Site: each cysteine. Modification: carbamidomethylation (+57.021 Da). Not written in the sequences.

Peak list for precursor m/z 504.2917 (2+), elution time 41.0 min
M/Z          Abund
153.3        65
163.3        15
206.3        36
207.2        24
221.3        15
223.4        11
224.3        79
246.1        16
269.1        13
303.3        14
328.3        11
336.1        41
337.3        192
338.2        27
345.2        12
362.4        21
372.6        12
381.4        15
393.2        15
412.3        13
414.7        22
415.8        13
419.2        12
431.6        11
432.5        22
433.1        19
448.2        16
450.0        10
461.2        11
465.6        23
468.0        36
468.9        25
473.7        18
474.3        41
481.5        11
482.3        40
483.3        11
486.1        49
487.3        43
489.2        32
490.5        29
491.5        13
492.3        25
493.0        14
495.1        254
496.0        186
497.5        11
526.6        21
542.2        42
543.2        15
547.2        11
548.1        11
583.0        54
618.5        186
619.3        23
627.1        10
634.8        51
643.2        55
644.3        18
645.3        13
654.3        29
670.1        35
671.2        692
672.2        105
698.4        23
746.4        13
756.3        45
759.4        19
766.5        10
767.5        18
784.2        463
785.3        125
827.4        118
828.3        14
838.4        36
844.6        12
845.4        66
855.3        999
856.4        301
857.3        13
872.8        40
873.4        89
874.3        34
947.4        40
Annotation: {"224.3": "y2", "337.3": "y3", "495.1": "precursor-H2O²⁺", "542.2": "b4", "543.2": "b4 iso1", "654.3": "b5-NH3", "671.2": "b5", "672.2": "b5 iso1", "698.4": "y6", "756.3": "a6", "784.2": "b6", "785.3": "b6 iso1", "827.4": "y7-H2O or a7", "838.4": "b7-NH3", "845.4": "y7", "855.3": "b7", "856.4": "b7 iso1"}
Peptide candidates:
1. R(+6.02)FTMELAK(+6.02) - 0.99
Monoisotopic mass: 1006.5672 Da; Bond coverage: 6 of 7; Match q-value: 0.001; Observed mass: 1006.569 Da; Stretches of unproven order: T3-M4

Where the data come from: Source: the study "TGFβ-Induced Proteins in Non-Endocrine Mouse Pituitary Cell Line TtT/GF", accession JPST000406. The sample comes from Mus musculus. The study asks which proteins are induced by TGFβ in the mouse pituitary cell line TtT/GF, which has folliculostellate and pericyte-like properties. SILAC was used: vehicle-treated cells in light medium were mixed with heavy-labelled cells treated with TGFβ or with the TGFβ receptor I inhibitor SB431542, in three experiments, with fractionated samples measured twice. Conditions of this sample: strain: TtT/GF; material: cultured cells; silac mix: vehicle (light) and SB431542 TGFβ receptor I inhibitor (heavy); fraction: fraction 19. Digestion of the proteins employed trypsin. The mass spectrometer was LTQ Orbitrap. Fragment tolerance: 0.5 m/z.